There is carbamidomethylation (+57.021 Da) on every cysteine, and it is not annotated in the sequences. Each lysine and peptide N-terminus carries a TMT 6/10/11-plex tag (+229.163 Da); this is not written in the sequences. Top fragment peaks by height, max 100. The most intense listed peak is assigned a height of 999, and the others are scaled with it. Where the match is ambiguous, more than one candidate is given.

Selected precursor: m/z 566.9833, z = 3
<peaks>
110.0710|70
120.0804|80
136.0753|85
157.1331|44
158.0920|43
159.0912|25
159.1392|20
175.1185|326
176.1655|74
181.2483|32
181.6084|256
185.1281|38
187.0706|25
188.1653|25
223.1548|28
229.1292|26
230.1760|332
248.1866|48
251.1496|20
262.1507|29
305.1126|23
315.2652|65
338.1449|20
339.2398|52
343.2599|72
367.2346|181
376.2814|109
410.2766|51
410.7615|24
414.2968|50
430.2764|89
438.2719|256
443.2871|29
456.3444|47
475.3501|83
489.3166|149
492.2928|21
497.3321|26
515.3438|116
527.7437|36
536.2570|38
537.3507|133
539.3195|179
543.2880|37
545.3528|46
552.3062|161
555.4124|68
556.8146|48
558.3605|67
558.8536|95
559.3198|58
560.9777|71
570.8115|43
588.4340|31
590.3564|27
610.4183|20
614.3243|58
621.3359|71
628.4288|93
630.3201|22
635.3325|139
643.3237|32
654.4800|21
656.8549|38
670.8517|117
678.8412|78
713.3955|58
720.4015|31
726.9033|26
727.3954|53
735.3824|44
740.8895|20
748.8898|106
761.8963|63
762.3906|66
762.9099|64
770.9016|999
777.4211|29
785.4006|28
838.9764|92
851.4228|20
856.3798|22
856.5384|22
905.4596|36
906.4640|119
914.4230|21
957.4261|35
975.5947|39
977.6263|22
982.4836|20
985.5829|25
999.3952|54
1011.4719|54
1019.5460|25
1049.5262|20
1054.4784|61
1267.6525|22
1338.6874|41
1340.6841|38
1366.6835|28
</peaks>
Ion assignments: y1 (175.1185), y4 (430.2764), y5 (559.3198), y9++ (536.2570), y11++ (643.3237), y12++ (678.8412), b1 (343.2599), b2 (414.2968), b3 (515.3438), b4 (628.4288), b10 (1340.6841), y1-NH3 (158.0920), y2-NH3 (229.1292), y7-NH3 (856.3798), y8-NH3 (957.4261), y9-NH3 (1054.4784), y9-NH3++ (527.7437), y12-H2O (1338.6874), b3-H2O (497.3321), b4-H2O (610.4183), a1 (315.2652), precursor-H2O+++ (560.9777), immonium Y (136.0753)
Proposed sequence: LATLPTYEEAIAR plus a sodium ion in place of a proton (+21.982 Da), site not determined (very likely)
Source protein: Large ribosomal subunit protein uL10 (rplJ, P0A7J5)
Residues: 126-138
Protein's organism: Escherichia coli
Measured neutral mass: 1697.928 Da

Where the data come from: Sample: Escherichia coli. Recorded for this sample: strain: DH5-alpha; material: cell lysate digest; medium: LB broth. Digestion enzyme: trypsin. Instrument: Orbitrap Fusion; fragmentation: HCD.